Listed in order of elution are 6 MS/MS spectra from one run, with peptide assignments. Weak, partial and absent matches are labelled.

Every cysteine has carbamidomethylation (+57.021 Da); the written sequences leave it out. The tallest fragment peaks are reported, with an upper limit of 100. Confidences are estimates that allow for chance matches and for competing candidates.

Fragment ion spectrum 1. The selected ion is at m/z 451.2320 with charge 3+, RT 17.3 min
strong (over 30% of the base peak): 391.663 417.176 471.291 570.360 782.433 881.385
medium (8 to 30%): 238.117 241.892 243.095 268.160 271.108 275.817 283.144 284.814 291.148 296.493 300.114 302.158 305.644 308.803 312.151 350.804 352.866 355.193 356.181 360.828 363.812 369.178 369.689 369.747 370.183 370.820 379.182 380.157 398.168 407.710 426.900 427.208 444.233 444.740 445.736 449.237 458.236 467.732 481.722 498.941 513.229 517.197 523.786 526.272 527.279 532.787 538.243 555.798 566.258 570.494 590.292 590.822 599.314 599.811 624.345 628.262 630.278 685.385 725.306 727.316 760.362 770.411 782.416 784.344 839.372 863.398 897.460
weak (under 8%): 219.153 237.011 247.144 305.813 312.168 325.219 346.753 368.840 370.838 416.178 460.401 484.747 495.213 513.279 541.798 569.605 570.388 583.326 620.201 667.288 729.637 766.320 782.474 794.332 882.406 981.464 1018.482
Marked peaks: 312.151 int(PDV); 369.178 int(PDVG); 391.663 b8²⁺; 416.178 int(N[Deamidated]GKD); 449.237 y9²⁺; 471.291 y5; 513.229 int(PN[Deamidated]GKD); 513.279 y10²⁺; 532.787 y11-H2O²⁺; 541.798 y11²⁺; 570.360 y6; 590.292 y12-H2O²⁺; 599.314 y12²⁺; 685.385 y7; 782.433 y8; 863.398 b9-H2O; 881.385 b9; 897.460 y9
Ranking: {"GPN[Deamidated]GKDPDVGPVAK": "98%"}
Formula: C58H94N16O21
Explained intensity: 33%
Cleavages seen: 8 of 13
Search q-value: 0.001

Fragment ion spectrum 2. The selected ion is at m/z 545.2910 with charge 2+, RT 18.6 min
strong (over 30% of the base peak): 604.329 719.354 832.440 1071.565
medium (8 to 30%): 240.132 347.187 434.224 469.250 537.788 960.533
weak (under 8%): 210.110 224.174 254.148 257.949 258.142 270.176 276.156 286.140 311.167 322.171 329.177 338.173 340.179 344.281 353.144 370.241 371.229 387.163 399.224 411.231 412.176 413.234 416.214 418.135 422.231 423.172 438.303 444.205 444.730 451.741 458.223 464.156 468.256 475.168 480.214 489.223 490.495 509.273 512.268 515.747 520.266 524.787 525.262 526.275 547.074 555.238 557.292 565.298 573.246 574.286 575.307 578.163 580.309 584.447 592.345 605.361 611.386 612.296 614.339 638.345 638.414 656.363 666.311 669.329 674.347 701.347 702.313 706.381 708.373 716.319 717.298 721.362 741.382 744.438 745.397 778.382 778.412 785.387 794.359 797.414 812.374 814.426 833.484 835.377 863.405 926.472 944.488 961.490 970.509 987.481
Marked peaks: 240.132 b2-H2O; 258.142 b2; 276.156 y2; 286.140 int(TPS); 329.177 y3-H2O; 347.187 y3; 399.224 int(SLTP); 416.214 y4-H2O; 434.224 y4; 638.345 b6-H2O; 656.363 b6; 745.397 y7; 797.414 b8-NH3; 814.426 b8; 832.440 y8; 960.533 y9
Ranking: {"EKSLTPSAEK": "95%"}
Formula: C46H80N12O18
Explained intensity: 30%
Cleavages seen: 6 of 9
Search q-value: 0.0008

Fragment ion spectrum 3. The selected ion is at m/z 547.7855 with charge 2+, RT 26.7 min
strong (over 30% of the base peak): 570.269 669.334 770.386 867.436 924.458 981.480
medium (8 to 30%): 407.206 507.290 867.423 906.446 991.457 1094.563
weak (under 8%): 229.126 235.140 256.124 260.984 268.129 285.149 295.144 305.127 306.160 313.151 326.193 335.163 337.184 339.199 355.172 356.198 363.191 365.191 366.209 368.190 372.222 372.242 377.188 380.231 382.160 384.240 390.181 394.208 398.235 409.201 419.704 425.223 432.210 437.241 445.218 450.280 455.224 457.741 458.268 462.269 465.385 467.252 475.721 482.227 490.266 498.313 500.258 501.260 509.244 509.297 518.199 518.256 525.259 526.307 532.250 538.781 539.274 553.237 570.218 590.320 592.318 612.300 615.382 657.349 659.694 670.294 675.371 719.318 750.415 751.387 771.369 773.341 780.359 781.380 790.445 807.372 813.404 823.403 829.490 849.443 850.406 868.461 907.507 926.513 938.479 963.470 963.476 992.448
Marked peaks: 306.160 y2; 313.151 int(GGPT); 390.181 y3-NH3; 407.206 y3; 507.290 b6-H2O; 538.781 prec-H2O²⁺; 539.274 prec-NH3²⁺; 553.237 y4-NH3; 570.269 y4; 669.334 y5; 770.386 y6; 850.406 y7-NH3; 867.436 y7; 906.446 y8-H2O; 924.458 y8; 963.470 y9-H2O; 981.480 y9; 1094.563 prec
Ranking: {"LGGPTVYTMR": "99%"}
Formula: C48H79N13O14S
Explained intensity: 66%
Cleavages seen: 8 of 9
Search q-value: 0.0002

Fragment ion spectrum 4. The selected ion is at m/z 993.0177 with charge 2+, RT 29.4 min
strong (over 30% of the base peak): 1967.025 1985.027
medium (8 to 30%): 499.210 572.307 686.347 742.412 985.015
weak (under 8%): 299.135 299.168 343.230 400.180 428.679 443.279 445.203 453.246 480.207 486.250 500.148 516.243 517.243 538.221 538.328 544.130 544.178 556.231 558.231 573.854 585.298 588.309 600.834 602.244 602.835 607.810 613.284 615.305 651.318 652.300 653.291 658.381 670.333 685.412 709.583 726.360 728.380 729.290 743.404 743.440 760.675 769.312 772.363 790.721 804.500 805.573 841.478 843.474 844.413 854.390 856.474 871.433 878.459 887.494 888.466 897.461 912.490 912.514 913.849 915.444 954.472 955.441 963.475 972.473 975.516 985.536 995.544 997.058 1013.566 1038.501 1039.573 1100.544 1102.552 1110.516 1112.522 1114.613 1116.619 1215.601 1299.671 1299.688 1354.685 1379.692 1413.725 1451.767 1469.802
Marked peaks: 343.230 y3; 445.203 b4; 499.210 b5-NH3; 516.243 b5; 556.231 b6-NH3; 572.307 y6; 686.347 b7; 742.412 y8; 841.478 y9; 854.390 b9-NH3; 871.433 b9; 878.459 y19²⁺; 912.514 y10; 954.472 b10-H2O; 955.441 b10-NH3; 972.473 b10; 995.544 y11-H2O; 1013.566 y11; 1114.613 y12; 1299.688 y14; 1413.725 b15; 1451.767 y16-H2O; 1469.802 y16; 1985.027 prec
Ranking: {"QTTNAGLGQTTAVGIGGDPVK": "99%"}
Formula: C83H141N25O31
Explained intensity: 44%
Cleavages seen: 11 of 20
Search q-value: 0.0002

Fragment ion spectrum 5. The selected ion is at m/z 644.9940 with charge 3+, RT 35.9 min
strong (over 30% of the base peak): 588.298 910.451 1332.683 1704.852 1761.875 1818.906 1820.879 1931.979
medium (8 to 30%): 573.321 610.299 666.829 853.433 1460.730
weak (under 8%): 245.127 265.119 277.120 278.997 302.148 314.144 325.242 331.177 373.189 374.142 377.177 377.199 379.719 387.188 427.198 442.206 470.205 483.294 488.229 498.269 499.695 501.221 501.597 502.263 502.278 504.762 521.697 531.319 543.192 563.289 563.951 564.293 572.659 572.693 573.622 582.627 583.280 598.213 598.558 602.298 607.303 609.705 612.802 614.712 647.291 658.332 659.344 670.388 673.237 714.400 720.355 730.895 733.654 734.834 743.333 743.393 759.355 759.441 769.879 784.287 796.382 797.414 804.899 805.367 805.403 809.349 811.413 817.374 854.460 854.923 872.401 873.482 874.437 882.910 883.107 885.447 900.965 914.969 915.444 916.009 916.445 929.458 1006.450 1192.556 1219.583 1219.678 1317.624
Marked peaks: 302.148 int(GPF); 377.199 y3; 379.719 y7²⁺; 502.263 y9²⁺; 573.321 y5; 583.280 b6-H2O; 588.298 int(PFQ[Deamidated]LT); 607.303 y17³⁺; 610.299 y11²⁺; 658.332 y12-NH3²⁺; 666.829 y12²⁺; 720.355 b14-H2O²⁺; 769.879 b15-H2O²⁺; 796.382 y14-NH3²⁺; 797.414 b8-H2O; 804.899 y14²⁺; 805.403 y14²⁺+i; 853.433 y15²⁺; 854.460 y8-H2O; 910.451 y17²⁺; 1219.583 y11; 1332.683 y12
Ranking: {"IGGPFQ[Deamidated]LTDMNGKPVTEK": "80%"}

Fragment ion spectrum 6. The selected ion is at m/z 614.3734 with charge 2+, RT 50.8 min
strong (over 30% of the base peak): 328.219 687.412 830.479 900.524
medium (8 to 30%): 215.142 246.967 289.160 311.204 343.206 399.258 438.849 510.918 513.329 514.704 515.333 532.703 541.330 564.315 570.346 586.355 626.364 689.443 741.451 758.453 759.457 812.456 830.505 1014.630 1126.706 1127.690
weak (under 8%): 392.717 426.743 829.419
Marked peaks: 215.142 b2; 289.160 y2; 328.219 b3; 399.258 b4; 515.333 y4; 541.330 b6; 586.355 y5; 687.412 y6; 758.453 y7; 812.456 y8-NH3; 900.524 y9; 1126.706 y11
Ranking: {"TILAAATAILNR": "99%"}
Formula: C54H98N16O16
Explained intensity: 49%
Cleavages seen: 9 of 11
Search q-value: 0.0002

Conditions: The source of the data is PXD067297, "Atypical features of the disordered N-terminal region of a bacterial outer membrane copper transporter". The sample was prepared from Caulobacter vibrioides NA1000. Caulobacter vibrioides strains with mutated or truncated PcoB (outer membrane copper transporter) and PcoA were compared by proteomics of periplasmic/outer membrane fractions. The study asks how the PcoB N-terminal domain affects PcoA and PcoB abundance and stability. Recorded for this sample: strain: NA1000; medium: PYE. Proteins were subjected to digestion with trypsin. Recorded on timsTOF Pro.